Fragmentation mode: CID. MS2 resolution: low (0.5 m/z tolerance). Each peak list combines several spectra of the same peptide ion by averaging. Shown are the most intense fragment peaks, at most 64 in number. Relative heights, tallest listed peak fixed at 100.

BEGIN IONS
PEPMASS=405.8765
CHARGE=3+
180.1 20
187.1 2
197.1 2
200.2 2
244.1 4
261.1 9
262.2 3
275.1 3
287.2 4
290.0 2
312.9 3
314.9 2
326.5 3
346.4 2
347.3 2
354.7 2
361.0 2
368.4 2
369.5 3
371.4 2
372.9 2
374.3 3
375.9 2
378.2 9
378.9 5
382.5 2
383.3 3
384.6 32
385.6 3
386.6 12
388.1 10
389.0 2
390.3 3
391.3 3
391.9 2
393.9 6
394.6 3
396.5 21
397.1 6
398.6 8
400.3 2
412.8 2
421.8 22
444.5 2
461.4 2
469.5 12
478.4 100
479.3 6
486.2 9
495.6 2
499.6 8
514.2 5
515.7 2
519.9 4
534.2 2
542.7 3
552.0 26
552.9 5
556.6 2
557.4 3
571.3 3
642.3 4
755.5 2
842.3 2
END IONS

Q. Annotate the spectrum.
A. [(514.2, "y4"), (642.3, "y5"), (378.2, "y6^2+"), (421.8, "y7^2+"), (478.4, "y8^2+"), (552.0, "y9^2+"), (261.1, "b2"), (374.3, "b3")]

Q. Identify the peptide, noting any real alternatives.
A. LM(ox)ISLQDHSR
Probability correct: 0.99

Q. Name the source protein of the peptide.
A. Probable U3 small nucleolar RNA-associated protein 18 (SPBC29A3.06, P78750), residues 109 to 118.

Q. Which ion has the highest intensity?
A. m/z 478.4 represents y8^2+, namely the last 8 residues (ISLQDHSR), charge 2+.

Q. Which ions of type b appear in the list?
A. b2 and b3.

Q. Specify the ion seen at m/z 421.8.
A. Peak at m/z 421.8, assigned y7^2+: the last 7 residues (SLQDHSR), charge 2+.